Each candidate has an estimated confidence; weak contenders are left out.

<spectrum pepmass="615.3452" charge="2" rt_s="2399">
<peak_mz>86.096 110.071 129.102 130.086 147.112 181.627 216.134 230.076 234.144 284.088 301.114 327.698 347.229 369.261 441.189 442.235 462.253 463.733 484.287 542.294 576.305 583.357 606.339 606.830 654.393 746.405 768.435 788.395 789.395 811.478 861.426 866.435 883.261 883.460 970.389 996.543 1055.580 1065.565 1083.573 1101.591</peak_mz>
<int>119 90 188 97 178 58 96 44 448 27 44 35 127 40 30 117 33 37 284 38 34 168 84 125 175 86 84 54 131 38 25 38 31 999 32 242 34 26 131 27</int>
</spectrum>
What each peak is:
| m/z | ion |
|---|---|
| 147.112 | y1 +K |
| 234.144 | y2 +S |
| 347.229 | y3 +I |
| 462.253 | y4 +D |
| 576.305 | y5 +N |
| 746.405 | y7 +VA |
| 861.426 | y8 +D |
| 369.261 | b3 +RVI |
| 484.287 | b4 +D |
| 583.357 | b5 +V |
| 654.393 | b6 +A |
| 327.698 | b6++ |
| 768.435 | b7 +N |
| 883.460 | b8 +D |
| 442.235 | b8++ |
| 996.543 | b9 +I |
| 1083.573 | b10 +S |
| 542.294 | b10++ |
| 129.102 | y1-H2O |
| 130.086 | y1-NH3 |
| 216.134 | y2-H2O |
| 1055.580 | y10-H2O |
| 866.435 | b8-NH3 |
| 1065.565 | b10-H2O |
| 606.339 | parent-H2O++ |
| 606.830 | parent-NH3++ |
| 230.076 | int ND |
| 301.114 | int AND |
| 86.096 | Imm-L/I |
Peptide: RVIDVANDISK
Match confidence: 0.99
Modifications: none
Chemical formula: C52H92N16O18
Theoretical neutral mass: 1228.6776 Da
Precursor error: -1.4 ppm
Share of listed intensity explained: 88%
Bonds covered: 8 of 10
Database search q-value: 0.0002
Order taken from the database: R1-I3

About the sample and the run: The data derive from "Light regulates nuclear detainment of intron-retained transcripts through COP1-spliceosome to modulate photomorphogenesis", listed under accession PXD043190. The analysed material came from Arabidopsis thaliana. Sample details: genotype: DCS3 overexpression (HA tag); treatment: immunoprecipitation bait DCS3 (HA tag). The proteins underwent trypsin digestion. How were the spectra acquired? On Orbitrap Fusion, using HCD.